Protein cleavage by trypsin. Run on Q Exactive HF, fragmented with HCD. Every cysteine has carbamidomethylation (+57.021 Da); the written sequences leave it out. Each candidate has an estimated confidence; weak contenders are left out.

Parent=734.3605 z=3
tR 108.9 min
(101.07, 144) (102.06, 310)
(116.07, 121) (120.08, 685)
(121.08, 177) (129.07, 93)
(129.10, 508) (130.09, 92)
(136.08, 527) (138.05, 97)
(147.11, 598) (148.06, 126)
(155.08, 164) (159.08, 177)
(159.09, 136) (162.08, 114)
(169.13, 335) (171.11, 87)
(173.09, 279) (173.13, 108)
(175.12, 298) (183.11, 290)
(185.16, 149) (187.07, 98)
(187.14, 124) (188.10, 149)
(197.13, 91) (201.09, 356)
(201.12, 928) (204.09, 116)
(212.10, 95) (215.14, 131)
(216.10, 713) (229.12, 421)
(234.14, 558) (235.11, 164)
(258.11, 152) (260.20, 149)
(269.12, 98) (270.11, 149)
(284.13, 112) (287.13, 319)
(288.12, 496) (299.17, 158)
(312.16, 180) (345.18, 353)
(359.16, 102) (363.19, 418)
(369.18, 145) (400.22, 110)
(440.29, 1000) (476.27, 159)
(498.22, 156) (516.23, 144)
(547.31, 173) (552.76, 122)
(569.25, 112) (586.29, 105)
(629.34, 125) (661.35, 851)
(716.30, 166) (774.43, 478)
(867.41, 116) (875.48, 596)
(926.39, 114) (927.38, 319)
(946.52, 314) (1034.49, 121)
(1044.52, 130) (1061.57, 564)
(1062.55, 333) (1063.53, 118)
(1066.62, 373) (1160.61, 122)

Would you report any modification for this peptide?
Negative.

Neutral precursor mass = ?
Result 2200.060 Da; calc: (m/z − 1.00728) × 3.

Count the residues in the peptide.
It contains 22 residues.

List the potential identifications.
EVTGEAEGNGPVDATLNAIESK (very high)

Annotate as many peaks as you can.
a1 at 102.06; y1-H2O at 129.10; y1-NH3 at 130.09; y1 at 147.11; int GP at 155.08; int TG at 159.08; int PV-CO at 169.13; y3-H2O^2 at 173.09; int GE at 187.07; int TL-CO at 187.14; int PV at 197.13; int EA at 201.09; a2 at 201.12; int TL at 215.14; b2 at 229.12; y2 at 234.14; int GEA at 258.11; int NGP at 269.12; int TGE-H2O at 270.11; int TGE at 288.12; int LNA at 299.17; b3-H2O at 312.16; y3-H2O at 345.18; int TGEA at 359.16; y3 at 363.19; b4-H2O at 369.18; int ATLN at 400.22; y4 at 476.27; b5-H2O at 498.22; b5 at 516.23; y5 at 547.31; b6-H2O at 569.25; y12^2 at 629.34; y6 at 661.35; y7 at 774.43; y8 at 875.48; y9 at 946.52; y10-NH3 at 1044.52; y11 at 1160.61

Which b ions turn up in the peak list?
b2 and b5.

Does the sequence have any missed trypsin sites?
No site was missed.